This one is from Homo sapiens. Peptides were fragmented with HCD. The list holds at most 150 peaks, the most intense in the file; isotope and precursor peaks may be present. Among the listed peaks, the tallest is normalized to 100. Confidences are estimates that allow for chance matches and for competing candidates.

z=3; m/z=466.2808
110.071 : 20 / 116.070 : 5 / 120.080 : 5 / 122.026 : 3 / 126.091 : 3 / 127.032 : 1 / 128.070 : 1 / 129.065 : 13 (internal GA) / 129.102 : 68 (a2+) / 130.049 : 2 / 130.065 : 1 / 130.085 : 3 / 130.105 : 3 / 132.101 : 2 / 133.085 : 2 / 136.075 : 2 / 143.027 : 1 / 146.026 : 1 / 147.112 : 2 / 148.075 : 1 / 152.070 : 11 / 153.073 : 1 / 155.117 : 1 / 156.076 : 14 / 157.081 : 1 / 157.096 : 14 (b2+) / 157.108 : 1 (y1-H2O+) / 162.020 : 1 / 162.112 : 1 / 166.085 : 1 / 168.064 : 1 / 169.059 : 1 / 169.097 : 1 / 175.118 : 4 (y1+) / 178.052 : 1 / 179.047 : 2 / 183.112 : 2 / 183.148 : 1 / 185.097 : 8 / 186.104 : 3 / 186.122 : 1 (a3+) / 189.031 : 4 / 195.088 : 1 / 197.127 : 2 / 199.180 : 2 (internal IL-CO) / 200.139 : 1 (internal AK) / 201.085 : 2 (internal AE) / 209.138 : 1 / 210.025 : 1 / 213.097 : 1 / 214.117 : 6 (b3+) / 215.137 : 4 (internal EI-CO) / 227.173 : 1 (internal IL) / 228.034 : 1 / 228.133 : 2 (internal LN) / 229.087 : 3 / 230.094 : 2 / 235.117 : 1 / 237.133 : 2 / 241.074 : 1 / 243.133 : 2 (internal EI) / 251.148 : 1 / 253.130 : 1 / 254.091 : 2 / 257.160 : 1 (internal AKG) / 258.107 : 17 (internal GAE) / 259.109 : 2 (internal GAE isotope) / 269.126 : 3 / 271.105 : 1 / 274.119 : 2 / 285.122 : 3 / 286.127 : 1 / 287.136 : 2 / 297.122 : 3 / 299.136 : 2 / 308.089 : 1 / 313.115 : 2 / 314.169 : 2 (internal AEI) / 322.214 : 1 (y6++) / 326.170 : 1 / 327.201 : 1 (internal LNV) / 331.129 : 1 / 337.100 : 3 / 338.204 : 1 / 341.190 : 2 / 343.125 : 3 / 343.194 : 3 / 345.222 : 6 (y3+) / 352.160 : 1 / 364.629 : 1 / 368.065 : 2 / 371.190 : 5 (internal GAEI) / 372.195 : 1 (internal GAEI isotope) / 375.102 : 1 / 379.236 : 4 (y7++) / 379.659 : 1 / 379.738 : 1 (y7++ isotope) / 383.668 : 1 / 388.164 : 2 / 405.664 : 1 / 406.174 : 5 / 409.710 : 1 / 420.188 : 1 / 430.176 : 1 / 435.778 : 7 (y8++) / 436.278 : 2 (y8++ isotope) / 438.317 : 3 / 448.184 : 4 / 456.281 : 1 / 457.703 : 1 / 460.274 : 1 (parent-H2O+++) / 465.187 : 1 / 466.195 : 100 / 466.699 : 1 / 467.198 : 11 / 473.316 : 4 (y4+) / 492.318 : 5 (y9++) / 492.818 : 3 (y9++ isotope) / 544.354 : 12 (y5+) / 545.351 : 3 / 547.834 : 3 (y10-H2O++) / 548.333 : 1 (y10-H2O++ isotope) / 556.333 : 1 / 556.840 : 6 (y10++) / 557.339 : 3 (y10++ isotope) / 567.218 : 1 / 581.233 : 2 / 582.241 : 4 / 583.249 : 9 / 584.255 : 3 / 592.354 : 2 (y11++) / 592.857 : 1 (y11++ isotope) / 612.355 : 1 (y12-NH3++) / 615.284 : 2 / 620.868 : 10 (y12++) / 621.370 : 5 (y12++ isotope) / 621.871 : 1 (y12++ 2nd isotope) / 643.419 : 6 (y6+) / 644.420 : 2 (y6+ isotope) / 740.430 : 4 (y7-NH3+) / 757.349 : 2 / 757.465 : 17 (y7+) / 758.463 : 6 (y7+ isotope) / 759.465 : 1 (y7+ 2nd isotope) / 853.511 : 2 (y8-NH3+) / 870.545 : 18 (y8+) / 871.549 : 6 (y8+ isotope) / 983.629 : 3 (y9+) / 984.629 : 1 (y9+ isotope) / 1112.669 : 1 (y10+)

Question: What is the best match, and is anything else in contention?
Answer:
- GVGAEILNVAKGIR (0.99)

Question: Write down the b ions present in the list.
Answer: b2 and b3.

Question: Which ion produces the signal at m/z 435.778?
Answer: The peak at m/z 435.778 is y8++: the last 8 residues (LNVAKGIR), charge 2+.

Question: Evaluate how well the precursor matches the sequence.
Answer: Taking 466.2805 as the calculated m/z, the error equals +0.6 ppm.

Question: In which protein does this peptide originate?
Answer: Collagen alpha-1(XVIII) chain (COL18A1, P39060), residues 109 to 122.